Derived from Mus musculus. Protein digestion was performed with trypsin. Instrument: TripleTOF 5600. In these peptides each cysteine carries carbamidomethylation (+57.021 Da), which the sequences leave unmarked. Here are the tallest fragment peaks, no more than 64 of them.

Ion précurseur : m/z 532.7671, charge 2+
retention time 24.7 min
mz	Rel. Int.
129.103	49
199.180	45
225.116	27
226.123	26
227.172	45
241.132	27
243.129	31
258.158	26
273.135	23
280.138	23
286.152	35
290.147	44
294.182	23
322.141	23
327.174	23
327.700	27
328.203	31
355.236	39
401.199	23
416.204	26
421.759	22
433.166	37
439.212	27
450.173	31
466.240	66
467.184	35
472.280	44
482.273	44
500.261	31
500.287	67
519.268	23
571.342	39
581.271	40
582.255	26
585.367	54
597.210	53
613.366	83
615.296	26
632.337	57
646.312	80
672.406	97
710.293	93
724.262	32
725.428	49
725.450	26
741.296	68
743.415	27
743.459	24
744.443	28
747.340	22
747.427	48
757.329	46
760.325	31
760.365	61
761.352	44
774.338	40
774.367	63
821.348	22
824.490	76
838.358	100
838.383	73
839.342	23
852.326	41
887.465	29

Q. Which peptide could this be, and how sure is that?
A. ILQIM[Oxidation]CDR
Assignment confidence: very high
Also possible: none close

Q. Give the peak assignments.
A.
- 290.147: y2+ +DR
- 450.173: y3+ +C
- 597.210: y4+ +M[Oxidation]
- 710.293: y5+ +I
- 838.358: y6+ +Q
- 227.172: b2+ +IL
- 355.236: b3+ +Q
- 199.180: a2+

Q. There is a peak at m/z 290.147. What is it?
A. m/z 290.147 corresponds to y2+, i.e. the last 2 residues (DR), charge 1+.

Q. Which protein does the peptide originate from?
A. Acyl-CoA dehydrogenase family member 11 (Acad11, Q80XL6), residues 645 to 652.

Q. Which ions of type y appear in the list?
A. y2, y3, y4, y5 and y6.